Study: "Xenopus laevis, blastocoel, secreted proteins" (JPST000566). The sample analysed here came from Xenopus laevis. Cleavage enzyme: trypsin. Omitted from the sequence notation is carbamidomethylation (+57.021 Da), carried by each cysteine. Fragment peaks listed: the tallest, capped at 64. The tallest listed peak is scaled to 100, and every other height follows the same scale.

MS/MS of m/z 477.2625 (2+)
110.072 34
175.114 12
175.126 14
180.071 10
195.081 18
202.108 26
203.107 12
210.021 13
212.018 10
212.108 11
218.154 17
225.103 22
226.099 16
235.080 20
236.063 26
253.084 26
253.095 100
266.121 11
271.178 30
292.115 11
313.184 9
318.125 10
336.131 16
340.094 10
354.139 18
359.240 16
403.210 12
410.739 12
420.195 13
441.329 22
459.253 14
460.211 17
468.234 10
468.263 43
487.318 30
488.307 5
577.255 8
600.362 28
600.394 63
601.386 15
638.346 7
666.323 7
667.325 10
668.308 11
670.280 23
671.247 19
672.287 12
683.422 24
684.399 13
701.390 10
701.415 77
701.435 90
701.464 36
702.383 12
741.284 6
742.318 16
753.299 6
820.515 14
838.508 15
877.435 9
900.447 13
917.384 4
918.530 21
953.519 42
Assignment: DHTIQALR, probability 99%
Elemental formula: C40H68N14O13
Calculated monoisotopic mass: 952.5090 Da
Cleavages seen: 7 of 7
Measured neutral mass: 952.510 Da
Order not fixed by the main ion series: none
Matched peaks:
110.072 34 immonium H
175.114 12 y1
175.126 14 ?
180.071 10 ?
195.081 18 ?
202.108 26 ?
203.107 12 ?
210.021 13 ?
212.018 10 ?
212.108 11 ?
218.154 17 ?
225.103 22 a2
226.099 16 ?
235.080 20 b2-H2O
236.063 26 ?
253.084 26 ?
253.095 100 b2
266.121 11 ?
271.178 30 y2-NH3
292.115 11 ?
313.184 9 int(IQA)
318.125 10 ?
336.131 16 b3-H2O
340.094 10 ?
354.139 18 b3
359.240 16 y3
403.210 12 ?
410.739 12 y7-H2O++
420.195 13 ?
441.329 22 ?
459.253 14 ?
460.211 17 ?
468.234 10 ?
468.263 43 p-H2O++
487.318 30 y4
488.307 5 ?
577.255 8 b5-H2O
600.362 28 ?
600.394 63 y5
601.386 15 ?
638.346 7 ?
666.323 7 b6
667.325 10 ?
668.308 11 ?
670.280 23 ?
671.247 19 ?
672.287 12 ?
683.422 24 y6-H2O
684.399 13 y6-NH3
701.390 10 ?
701.415 77 ?
701.435 90 y6
701.464 36 ?
702.383 12 ?
741.284 6 ?
742.318 16 ?
753.299 6 ?
820.515 14 y7-H2O
838.508 15 y7
877.435 9 ?
900.447 13 ?
917.384 4 ?
918.530 21 ?
953.519 42 p